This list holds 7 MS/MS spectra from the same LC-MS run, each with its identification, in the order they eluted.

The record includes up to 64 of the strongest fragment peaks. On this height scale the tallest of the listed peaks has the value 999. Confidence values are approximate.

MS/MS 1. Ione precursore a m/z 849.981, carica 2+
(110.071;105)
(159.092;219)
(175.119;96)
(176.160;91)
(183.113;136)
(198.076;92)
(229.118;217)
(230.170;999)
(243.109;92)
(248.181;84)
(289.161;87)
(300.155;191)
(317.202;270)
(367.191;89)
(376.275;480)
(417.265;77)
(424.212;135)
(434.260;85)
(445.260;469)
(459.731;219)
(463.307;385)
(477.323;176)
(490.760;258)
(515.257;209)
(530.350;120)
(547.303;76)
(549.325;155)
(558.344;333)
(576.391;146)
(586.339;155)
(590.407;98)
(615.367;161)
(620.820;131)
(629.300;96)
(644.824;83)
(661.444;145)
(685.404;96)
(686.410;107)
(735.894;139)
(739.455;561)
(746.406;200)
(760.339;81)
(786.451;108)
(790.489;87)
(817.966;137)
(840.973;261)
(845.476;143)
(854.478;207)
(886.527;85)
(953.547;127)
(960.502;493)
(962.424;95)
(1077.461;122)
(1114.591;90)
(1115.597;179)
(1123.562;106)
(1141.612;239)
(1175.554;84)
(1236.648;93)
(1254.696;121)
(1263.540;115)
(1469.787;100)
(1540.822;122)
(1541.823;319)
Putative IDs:
* (+229.16)-SQLGMVDYLSK(+229.16), almost certain
Formula: C70[13C]8H129N15[15N]2O22S | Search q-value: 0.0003
Fragment matches:
(110.071;105) [?]
(159.092;219) [?]
(175.119;96) [?]
(176.160;91) [?]
(183.113;136) [?]
(198.076;92) [?]
(229.118;217) [?]
(230.170;999) [cleaved tag]
(243.109;92) [?]
(248.181;84) [?]
(289.161;87) [?]
(300.155;191) [?]
(317.202;270) [b1]
(367.191;89) [?]
(376.275;480) [y1]
(417.265;77) [a2]
(424.212;135) [?]
(434.260;85) [?]
(445.260;469) [b2]
(459.731;219) [?]
(463.307;385) [y2]
(477.323;176) [?]
(490.760;258) [?]
(515.257;209) [?]
(530.350;120) [a3]
(547.303;76) [?]
(549.325;155) [?]
(558.344;333) [b3]
(576.391;146) [y3]
(586.339;155) [?]
(590.407;98) [?]
(615.367;161) [b4]
(620.820;131) [?]
(629.300;96) [?]
(644.824;83) [?]
(661.444;145) [?]
(685.404;96) [?]
(686.410;107) [?]
(735.894;139) [?]
(739.455;561) [y4]
(746.406;200) [b5]
(760.339;81) [?]
(786.451;108) [?]
(790.489;87) [?]
(817.966;137) [?]
(840.973;261) [precursor-H2O(2+)]
(845.476;143) [b6]
(854.478;207) [y5]
(886.527;85) [?]
(953.547;127) [y6]
(960.502;493) [b7]
(962.424;95) [?]
(1077.461;122) [?]
(1114.591;90) [?]
(1115.597;179) [?]
(1123.562;106) [b8]
(1141.612;239) [y8]
(1175.554;84) [?]
(1236.648;93) [b9]
(1254.696;121) [y9]
(1263.540;115) [?]
(1469.787;100) [?]
(1540.822;122) [?]
(1541.823;319) [?]

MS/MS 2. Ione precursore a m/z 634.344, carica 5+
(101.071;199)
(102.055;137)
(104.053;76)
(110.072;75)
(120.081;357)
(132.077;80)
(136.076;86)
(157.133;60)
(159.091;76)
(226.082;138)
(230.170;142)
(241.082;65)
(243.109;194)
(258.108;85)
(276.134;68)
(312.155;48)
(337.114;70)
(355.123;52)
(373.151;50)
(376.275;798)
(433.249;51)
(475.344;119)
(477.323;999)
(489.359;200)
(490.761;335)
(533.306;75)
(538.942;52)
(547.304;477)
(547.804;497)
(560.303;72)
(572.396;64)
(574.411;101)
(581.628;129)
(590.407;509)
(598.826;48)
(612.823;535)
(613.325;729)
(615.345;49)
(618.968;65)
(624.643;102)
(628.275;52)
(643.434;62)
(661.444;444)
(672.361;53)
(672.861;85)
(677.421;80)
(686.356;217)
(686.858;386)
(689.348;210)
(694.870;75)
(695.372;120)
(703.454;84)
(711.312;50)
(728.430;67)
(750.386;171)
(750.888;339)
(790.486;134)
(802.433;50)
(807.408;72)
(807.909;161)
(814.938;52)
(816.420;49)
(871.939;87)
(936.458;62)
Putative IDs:
* (+229.16)-AAGMELPDK(+229.16)QEWYVQTGQGMLK(+229.16), highly likely
Formula: C133[13C]12H230N31[15N]3O40S2 | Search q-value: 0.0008
Fragment matches:
(101.071;199) [Imm-Q]
(102.055;137) [Imm-E]
(104.053;76) [Imm-M]
(110.072;75) [?]
(120.081;357) [?]
(132.077;80) [?]
(136.076;86) [Imm-Y]
(157.133;60) [?]
(159.091;76) [Imm-W]
(226.082;138) [?]
(230.170;142) [cleaved tag]
(241.082;65) [?]
(243.109;194) [?]
(258.108;85) [?]
(276.134;68) [?]
(312.155;48) [?]
(337.114;70) [?]
(355.123;52) [?]
(373.151;50) [?]
(376.275;798) [y1]
(433.249;51) [?]
(475.344;119) [?]
(477.323;999) [?]
(489.359;200) [y2]
(490.761;335) [?]
(533.306;75) [?]
(538.942;52) [?]
(547.304;477) [?]
(547.804;497) [?]
(560.303;72) [b4]
(572.396;64) [?]
(574.411;101) [?]
(581.628;129) [?]
(590.407;509) [?]
(598.826;48) [?]
(612.823;535) [?]
(613.325;729) [?]
(615.345;49) [?]
(618.968;65) [?]
(624.643;102) [?]
(628.275;52) [?]
(643.434;62) [?]
(661.444;444) [?]
(672.361;53) [?]
(672.861;85) [?]
(677.421;80) [y4]
(686.356;217) [?]
(686.858;386) [?]
(689.348;210) [b5]
(694.870;75) [?]
(695.372;120) [?]
(703.454;84) [?]
(711.312;50) [?]
(728.430;67) [?]
(750.386;171) [?]
(750.888;339) [?]
(790.486;134) [?]
(802.433;50) [b6]
(807.408;72) [?]
(807.909;161) [?]
(814.938;52) [b11(2+)]
(816.420;49) [?]
(871.939;87) [?]
(936.458;62) [?]
Probable second peptide in the scan: (+229.16)-AWQLHDIMFQNQEALTK(+229.16) (4+), giving 477.323 [y2], 590.407 [y3], 615.345 [b3], 661.444 [y4], 728.430 [b4], 790.486 [y5]

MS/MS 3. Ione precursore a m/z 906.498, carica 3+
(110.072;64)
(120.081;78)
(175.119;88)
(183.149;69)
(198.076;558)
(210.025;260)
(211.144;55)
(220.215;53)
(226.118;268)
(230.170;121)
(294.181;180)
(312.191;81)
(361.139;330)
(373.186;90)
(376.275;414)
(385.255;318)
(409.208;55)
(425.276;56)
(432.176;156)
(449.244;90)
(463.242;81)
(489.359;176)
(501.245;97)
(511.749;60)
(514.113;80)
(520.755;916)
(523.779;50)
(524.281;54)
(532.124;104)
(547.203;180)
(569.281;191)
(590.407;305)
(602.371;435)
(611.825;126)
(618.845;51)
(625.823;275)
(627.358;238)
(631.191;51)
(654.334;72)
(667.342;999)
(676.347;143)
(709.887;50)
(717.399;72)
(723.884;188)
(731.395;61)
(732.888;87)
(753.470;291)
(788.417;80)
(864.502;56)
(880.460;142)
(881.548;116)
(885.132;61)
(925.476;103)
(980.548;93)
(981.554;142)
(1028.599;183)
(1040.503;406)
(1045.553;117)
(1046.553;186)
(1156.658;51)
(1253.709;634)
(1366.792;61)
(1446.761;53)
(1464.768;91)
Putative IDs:
* (+229.16)-IMEQGHDPLTLPQFQYTLK(+229.16), almost certain
Formula: C119[13C]8H199N27[15N]2O34S | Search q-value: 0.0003
Fragment matches:
(110.072;64) [Imm-H]
(120.081;78) [Imm-F]
(175.119;88) [?]
(183.149;69) [internal PL-CO]
(198.076;558) [?]
(210.025;260) [?]
(211.144;55) [internal PL]
(220.215;53) [?]
(226.118;268) [internal PQ]
(230.170;121) [cleaved tag]
(294.181;180) [internal PLT-H2O]
(312.191;81) [internal PLT]
(361.139;330) [?]
(373.186;90) [internal PQF]
(376.275;414) [y1]
(385.255;318) [?]
(409.208;55) [?]
(425.276;56) [internal PLTL]
(432.176;156) [?]
(449.244;90) [?]
(463.242;81) [b6(2+)]
(489.359;176) [y2]
(501.245;97) [internal PQFQ]
(511.749;60) [b7-H2O(2+)]
(514.113;80) [?]
(520.755;916) [b7(2+)]
(523.779;50) [?]
(524.281;54) [?]
(532.124;104) [?]
(547.203;180) [?]
(569.281;191) [b8(2+)]
(590.407;305) [y3]
(602.371;435) [?]
(611.825;126) [?]
(618.845;51) [y8-NH3(2+)]
(625.823;275) [b9(2+)]
(627.358;238) [y8(2+)]
(631.191;51) [?]
(654.334;72) [?]
(667.342;999) [b10-H2O(2+)]
(676.347;143) [b10(2+)]
(709.887;50) [?]
(717.399;72) [?]
(723.884;188) [b11-H2O(2+)]
(731.395;61) [b4]
(732.888;87) [b11(2+)]
(753.470;291) [y4]
(788.417;80) [b5]
(864.502;56) [y5-NH3]
(880.460;142) [?]
(881.548;116) [?]
(885.132;61) [?]
(925.476;103) [b6]
(980.548;93) [?]
(981.554;142) [?]
(1028.599;183) [y6]
(1040.503;406) [b7]
(1045.553;117) [?]
(1046.553;186) [?]
(1156.658;51) [y7]
(1253.709;634) [y8]
(1366.792;61) [y9]
(1446.761;53) [b11-H2O]
(1464.768;91) [b11]

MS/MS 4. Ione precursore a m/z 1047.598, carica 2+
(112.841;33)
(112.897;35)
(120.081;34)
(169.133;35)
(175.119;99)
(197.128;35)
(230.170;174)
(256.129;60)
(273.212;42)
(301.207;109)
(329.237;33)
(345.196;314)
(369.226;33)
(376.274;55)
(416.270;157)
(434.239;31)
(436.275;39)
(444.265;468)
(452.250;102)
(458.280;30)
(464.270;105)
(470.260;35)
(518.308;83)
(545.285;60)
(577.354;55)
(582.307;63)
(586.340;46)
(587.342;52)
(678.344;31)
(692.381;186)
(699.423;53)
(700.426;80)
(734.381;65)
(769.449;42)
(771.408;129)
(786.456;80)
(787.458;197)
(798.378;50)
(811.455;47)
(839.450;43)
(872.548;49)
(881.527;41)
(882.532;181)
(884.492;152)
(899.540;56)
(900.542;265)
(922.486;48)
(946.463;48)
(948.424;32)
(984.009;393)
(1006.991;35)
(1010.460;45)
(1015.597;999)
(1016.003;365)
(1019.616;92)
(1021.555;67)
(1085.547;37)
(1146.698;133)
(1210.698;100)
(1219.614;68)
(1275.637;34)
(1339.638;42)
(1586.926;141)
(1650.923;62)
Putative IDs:
* (+229.16)-DVPTELPGGLVLGVM(+15.99)PVR, highly likely
Formula: C91[13C]4H161N22[15N]O27S | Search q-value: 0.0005
Fragment matches:
(112.841;33) [?]
(112.897;35) [?]
(120.081;34) [?]
(169.133;35) [?]
(175.119;99) [y1]
(197.128;35) [?]
(230.170;174) [cleaved tag]
(256.129;60) [?]
(273.212;42) [?]
(301.207;109) [?]
(329.237;33) [?]
(345.196;314) [b1]
(369.226;33) [?]
(376.274;55) [?]
(416.270;157) [a2]
(434.239;31) [?]
(436.275;39) [?]
(444.265;468) [b2]
(452.250;102) [?]
(458.280;30) [?]
(464.270;105) [?]
(470.260;35) [?]
(518.308;83) [?]
(545.285;60) [?]
(577.354;55) [?]
(582.307;63) [?]
(586.340;46) [?]
(587.342;52) [?]
(678.344;31) [?]
(692.381;186) [?]
(699.423;53) [?]
(700.426;80) [?]
(734.381;65) [?]
(769.449;42) [?]
(771.408;129) [b5]
(786.456;80) [?]
(787.458;197) [?]
(798.378;50) [?]
(811.455;47) [?]
(839.450;43) [?]
(872.548;49) [?]
(881.527;41) [?]
(882.532;181) [?]
(884.492;152) [b6]
(899.540;56) [?]
(900.542;265) [?]
(922.486;48) [?]
(946.463;48) [?]
(948.424;32) [?]
(984.009;393) [?]
(1006.991;35) [?]
(1010.460;45) [?]
(1015.597;999) [precursor-CH4SO(2+)]
(1016.003;365) [?]
(1019.616;92) [?]
(1021.555;67) [?]
(1085.547;37) [?]
(1146.698;133) [y12-CH4SO]
(1210.698;100) [y12]
(1219.614;68) [?]
(1275.637;34) [?]
(1339.638;42) [?]
(1586.926;141) [y16-CH4SO]
(1650.923;62) [y16]

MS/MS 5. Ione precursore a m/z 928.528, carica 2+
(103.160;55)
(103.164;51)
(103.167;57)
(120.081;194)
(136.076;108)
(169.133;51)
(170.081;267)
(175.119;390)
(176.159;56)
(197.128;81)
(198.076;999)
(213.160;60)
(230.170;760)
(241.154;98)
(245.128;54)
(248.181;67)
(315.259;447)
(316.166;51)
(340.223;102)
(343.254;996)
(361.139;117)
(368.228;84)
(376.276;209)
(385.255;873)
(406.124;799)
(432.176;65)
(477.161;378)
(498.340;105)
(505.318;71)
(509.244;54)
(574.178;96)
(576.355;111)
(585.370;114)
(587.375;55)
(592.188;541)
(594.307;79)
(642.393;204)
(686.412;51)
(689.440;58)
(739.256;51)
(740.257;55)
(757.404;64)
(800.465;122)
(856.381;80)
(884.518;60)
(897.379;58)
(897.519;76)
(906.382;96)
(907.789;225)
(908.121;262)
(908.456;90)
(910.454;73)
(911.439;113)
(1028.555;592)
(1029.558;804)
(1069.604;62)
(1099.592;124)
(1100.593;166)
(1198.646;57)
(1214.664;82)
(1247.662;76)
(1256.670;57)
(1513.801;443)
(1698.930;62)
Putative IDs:
* (+229.16)-LPFAENALEPVISAR, almost certain
Formula: C82[13C]4H139N20[15N]O24 | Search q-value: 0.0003
Fragment matches:
(103.160;55) [?]
(103.164;51) [?]
(103.167;57) [?]
(120.081;194) [Imm-F]
(136.076;108) [?]
(169.133;51) [?]
(170.081;267) [?]
(175.119;390) [y1]
(176.159;56) [?]
(197.128;81) [?]
(198.076;999) [?]
(213.160;60) [?]
(230.170;760) [cleaved tag]
(241.154;98) [?]
(245.128;54) [?]
(248.181;67) [?]
(315.259;447) [a1]
(316.166;51) [internal PFA]
(340.223;102) [?]
(343.254;996) [b1]
(361.139;117) [?]
(368.228;84) [?]
(376.276;209) [?]
(385.255;873) [?]
(406.124;799) [?]
(432.176;65) [?]
(477.161;378) [?]
(498.340;105) [?]
(505.318;71) [?]
(509.244;54) [?]
(574.178;96) [?]
(576.355;111) [?]
(585.370;114) [?]
(587.375;55) [b3]
(592.188;541) [?]
(594.307;79) [?]
(642.393;204) [y6]
(686.412;51) [?]
(689.440;58) [?]
(739.256;51) [?]
(740.257;55) [?]
(757.404;64) [y14(2+)]
(800.465;122) [?]
(856.381;80) [?]
(884.518;60) [y8]
(897.379;58) [?]
(897.519;76) [?]
(906.382;96) [?]
(907.789;225) [?]
(908.121;262) [?]
(908.456;90) [?]
(910.454;73) [?]
(911.439;113) [?]
(1028.555;592) [?]
(1029.558;804) [?]
(1069.604;62) [y10]
(1099.592;124) [?]
(1100.593;166) [?]
(1198.646;57) [y11]
(1214.664;82) [b9]
(1247.662;76) [?]
(1256.670;57) [?]
(1513.801;443) [y14]
(1698.930;62) [?]

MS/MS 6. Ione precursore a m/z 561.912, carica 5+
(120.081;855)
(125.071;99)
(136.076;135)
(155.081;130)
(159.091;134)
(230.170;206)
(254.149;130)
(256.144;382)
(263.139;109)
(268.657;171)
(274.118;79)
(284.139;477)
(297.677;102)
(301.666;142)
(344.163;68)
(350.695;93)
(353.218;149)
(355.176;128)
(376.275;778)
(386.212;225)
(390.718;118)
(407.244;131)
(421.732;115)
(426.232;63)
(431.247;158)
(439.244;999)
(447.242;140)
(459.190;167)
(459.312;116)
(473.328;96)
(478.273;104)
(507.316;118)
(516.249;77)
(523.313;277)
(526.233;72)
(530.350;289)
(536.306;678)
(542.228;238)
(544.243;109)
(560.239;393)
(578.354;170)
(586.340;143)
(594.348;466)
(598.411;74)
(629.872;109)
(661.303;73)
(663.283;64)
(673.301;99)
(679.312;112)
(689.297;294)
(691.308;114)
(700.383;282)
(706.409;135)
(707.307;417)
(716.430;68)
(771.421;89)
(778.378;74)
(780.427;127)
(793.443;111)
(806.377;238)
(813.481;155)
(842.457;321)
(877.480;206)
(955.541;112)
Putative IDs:
* (+229.16)-VAGENAAIGDTATFPGVVLSGIC(+57.02)K(+229.16), highly likely
Formula: C118[13C]8H207N29[15N]2O38S | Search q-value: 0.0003
Fragment matches:
(120.081;855) [Imm-F]
(125.071;99) [?]
(136.076;135) [?]
(155.081;130) [?]
(159.091;134) [?]
(230.170;206) [cleaved tag]
(254.149;130) [internal PGV]
(256.144;382) [?]
(263.139;109) [?]
(268.657;171) [y2(2+)]
(274.118;79) [?]
(284.139;477) [?]
(297.677;102) [?]
(301.666;142) [?]
(344.163;68) [?]
(350.695;93) [?]
(353.218;149) [internal PGVV]
(355.176;128) [?]
(376.275;778) [y1]
(386.212;225) [?]
(390.718;118) [?]
(407.244;131) [?]
(421.732;115) [?]
(426.232;63) [?]
(431.247;158) [?]
(439.244;999) [?]
(447.242;140) [?]
(459.190;167) [?]
(459.312;116) [?]
(473.328;96) [?]
(478.273;104) [?]
(507.316;118) [?]
(516.249;77) [?]
(523.313;277) [?]
(526.233;72) [?]
(530.350;289) [?]
(536.306;678) [y2]
(542.228;238) [?]
(544.243;109) [?]
(560.239;393) [?]
(578.354;170) [?]
(586.340;143) [b4]
(594.348;466) [?]
(598.411;74) [?]
(629.872;109) [y10(2+)]
(661.303;73) [?]
(663.283;64) [?]
(673.301;99) [?]
(679.312;112) [?]
(689.297;294) [?]
(691.308;114) [?]
(700.383;282) [b5]
(706.409;135) [y4]
(707.307;417) [?]
(716.430;68) [?]
(771.421;89) [b6]
(778.378;74) [?]
(780.427;127) [?]
(793.443;111) [y5]
(806.377;238) [?]
(813.481;155) [?]
(842.457;321) [b7]
(877.480;206) [?]
(955.541;112) [b8]

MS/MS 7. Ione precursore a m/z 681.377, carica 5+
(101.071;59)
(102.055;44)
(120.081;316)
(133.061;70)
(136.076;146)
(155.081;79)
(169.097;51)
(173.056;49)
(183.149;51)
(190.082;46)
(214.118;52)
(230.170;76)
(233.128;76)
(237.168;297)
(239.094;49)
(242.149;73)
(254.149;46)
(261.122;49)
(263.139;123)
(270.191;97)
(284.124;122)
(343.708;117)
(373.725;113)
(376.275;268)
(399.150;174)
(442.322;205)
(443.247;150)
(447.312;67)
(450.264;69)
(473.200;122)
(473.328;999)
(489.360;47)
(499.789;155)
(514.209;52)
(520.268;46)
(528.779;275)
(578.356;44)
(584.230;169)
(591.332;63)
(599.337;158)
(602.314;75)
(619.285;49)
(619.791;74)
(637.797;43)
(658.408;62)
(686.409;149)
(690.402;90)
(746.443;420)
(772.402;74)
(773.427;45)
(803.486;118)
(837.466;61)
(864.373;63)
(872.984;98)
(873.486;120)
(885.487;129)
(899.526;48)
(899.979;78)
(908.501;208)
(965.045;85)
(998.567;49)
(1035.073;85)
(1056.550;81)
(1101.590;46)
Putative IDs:
* (+229.16)-IVPM(+15.99)VNPIGAVHEAAAIGTIFPGEDGQPK(+229.16), highly likely
Formula: C148[13C]8H250N36[15N]2O44S | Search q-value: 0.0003
Fragment matches:
(101.071;59) [Imm-Q]
(102.055;44) [Imm-E]
(120.081;316) [Imm-F]
(133.061;70) [?]
(136.076;146) [?]
(155.081;79) [internal PG]
(169.097;51) [?]
(173.056;49) [internal DG]
(183.149;51) [?]
(190.082;46) [?]
(214.118;52) [internal VN]
(230.170;76) [cleaved tag]
(233.128;76) [?]
(237.168;297) [y2(2+)]
(239.094;49) [?]
(242.149;73) [internal IGA]
(254.149;46) [?]
(261.122;49) [?]
(263.139;123) [?]
(270.191;97) [?]
(284.124;122) [internal PGE]
(343.708;117) [?]
(373.725;113) [?]
(376.275;268) [y1]
(399.150;174) [internal PGED]
(442.322;205) [b2]
(443.247;150) [?]
(447.312;67) [?]
(450.264;69) [?]
(473.200;122) [?]
(473.328;999) [y2]
(489.360;47) [?]
(499.789;155) [?]
(514.209;52) [?]
(520.268;46) [y8-NH3(2+)]
(528.779;275) [y8(2+)]
(578.356;44) [?]
(584.230;169) [internal PGEDGQ]
(591.332;63) [?]
(599.337;158) [?]
(602.314;75) [y9(2+)]
(619.285;49) [?]
(619.791;74) [?]
(637.797;43) [?]
(658.408;62) [y4]
(686.409;149) [b4]
(690.402;90) [?]
(746.443;420) [?]
(772.402;74) [?]
(773.427;45) [y5]
(803.486;118) [?]
(837.466;61) [b14(2+)]
(864.373;63) [?]
(872.984;98) [b15(2+)]
(873.486;120) [b15(2+)+i]
(885.487;129) [?]
(899.526;48) [b6]
(899.979;78) [?]
(908.501;208) [b16(2+)]
(965.045;85) [b17(2+)]
(998.567;49) [?]
(1035.073;85) [b19-H2O(2+)]
(1056.550;81) [y8]
(1101.590;46) [?]

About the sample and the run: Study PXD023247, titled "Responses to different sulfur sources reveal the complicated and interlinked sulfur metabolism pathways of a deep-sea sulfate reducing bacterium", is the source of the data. Sample origin: Oceanidesulfovibrio marinus. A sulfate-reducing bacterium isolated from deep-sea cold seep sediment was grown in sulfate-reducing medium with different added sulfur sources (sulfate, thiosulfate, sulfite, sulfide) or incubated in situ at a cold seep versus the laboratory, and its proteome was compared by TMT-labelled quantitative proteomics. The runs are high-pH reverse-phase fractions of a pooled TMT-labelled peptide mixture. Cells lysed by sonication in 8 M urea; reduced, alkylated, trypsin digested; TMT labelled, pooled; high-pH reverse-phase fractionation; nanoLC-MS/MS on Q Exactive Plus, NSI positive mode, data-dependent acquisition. Experimental condition: run type: fraction series; strain: CS1; material: cells. Peptides were produced with trypsin as the protease. Spectra from Q Exactive Plus, fragmentation method HCD.